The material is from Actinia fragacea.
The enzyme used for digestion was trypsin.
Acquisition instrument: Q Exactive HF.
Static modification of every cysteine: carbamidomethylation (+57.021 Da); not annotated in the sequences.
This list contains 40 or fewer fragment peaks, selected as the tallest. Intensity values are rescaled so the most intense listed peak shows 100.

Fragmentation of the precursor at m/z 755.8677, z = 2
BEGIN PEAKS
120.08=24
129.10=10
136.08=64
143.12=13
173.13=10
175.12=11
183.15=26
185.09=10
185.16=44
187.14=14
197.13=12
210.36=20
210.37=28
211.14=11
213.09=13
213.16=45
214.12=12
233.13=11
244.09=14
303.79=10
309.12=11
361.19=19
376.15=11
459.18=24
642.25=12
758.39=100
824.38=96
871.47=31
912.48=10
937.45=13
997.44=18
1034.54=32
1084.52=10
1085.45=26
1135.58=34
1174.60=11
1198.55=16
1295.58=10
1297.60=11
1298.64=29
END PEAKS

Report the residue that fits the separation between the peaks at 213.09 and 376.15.
Difference 163.06, in line with tyrosine (Y) (residue mass 163.06).

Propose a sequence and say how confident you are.
1) DPYTYLPFGQGPR (99%)

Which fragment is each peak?
175.12: y1; 758.39: y7; 871.47: y8; 1034.54: y9; 1135.58: y10; 1298.64: y11; 213.09: b2; 376.15: b3; 459.18: b4-H2O; 185.09: a2; 183.15: int(LP-CO); 211.14: int(LP); 120.08: imm. F; 136.08: imm. Y

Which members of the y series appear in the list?
y1, y7, y8, y9, y10 and y11.

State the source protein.
Cytochrome P450 3A2-like (LOC116289345, A0A6P8HHK8, Actinia tenebrosa), residues 442 to 454.

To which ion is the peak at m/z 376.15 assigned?
The ion at m/z 376.15 is b3, corresponding to the first 3 residues (DPY), charge 1+.